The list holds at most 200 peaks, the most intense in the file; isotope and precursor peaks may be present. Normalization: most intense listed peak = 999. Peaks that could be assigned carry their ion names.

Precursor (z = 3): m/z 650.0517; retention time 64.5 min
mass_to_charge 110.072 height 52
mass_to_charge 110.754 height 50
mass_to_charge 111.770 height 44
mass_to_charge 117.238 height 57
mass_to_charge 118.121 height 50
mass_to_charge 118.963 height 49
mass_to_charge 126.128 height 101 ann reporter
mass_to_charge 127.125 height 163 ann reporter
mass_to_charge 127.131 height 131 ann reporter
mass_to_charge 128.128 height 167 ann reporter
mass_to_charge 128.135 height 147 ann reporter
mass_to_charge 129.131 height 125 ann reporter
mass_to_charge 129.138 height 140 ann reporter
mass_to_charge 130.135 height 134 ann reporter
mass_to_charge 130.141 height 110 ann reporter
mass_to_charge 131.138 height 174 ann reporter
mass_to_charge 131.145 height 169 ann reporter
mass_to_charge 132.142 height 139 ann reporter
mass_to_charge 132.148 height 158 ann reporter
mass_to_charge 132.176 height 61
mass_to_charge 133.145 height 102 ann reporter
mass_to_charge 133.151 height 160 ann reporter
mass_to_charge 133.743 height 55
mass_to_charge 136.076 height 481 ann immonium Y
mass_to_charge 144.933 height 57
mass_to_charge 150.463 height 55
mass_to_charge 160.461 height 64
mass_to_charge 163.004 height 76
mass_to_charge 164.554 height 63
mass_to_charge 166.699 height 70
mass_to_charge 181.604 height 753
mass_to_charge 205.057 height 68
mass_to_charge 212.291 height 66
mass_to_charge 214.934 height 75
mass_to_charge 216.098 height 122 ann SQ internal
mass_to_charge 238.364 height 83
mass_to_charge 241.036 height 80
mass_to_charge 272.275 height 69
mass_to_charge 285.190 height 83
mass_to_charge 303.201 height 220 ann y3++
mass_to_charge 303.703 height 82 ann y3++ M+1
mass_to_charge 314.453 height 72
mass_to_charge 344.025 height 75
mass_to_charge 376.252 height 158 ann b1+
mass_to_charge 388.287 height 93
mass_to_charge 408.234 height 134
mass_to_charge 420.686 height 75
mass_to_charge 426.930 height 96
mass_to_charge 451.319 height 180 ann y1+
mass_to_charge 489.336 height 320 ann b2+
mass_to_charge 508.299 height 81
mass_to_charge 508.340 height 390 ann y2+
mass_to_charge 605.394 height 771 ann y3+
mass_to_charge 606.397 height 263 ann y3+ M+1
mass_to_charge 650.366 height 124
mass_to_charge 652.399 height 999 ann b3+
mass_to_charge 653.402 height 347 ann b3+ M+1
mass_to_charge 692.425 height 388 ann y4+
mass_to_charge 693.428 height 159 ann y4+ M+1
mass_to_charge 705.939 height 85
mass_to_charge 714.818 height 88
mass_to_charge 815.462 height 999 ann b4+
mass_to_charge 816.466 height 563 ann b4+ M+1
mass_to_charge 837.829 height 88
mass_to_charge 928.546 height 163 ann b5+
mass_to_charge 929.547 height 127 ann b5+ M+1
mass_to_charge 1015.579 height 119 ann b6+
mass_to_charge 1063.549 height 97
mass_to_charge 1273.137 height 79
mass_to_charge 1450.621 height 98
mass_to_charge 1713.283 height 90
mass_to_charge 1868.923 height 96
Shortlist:
  (+304.21)-ALYYLSQLSPGK(+304.21) (confidence 0.99)
Molecular formula: C79[13C]14H148N16[15N]4O24
Error: +0.3 ppm
Share of listed intensity explained: 72%
Cleavages seen: 10 of 11
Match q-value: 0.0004
Source protein: Quinone oxidoreductase-like protein 1 (Cryzl1, Q921W4)
Residues: 135-146
Organism: Mus musculus
Precursor neutral mass: 1947.133 Da
Residues whose order the peaks leave open: Q7-L8

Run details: This sample is of Mus musculus origin. The sample: multiplex: pooled TMTpro-16plex channels of mixed experimental conditions. Cleavage enzyme: trypsin. Peptides were fragmented with HCD and the spectra were recorded on Orbitrap Eclipse.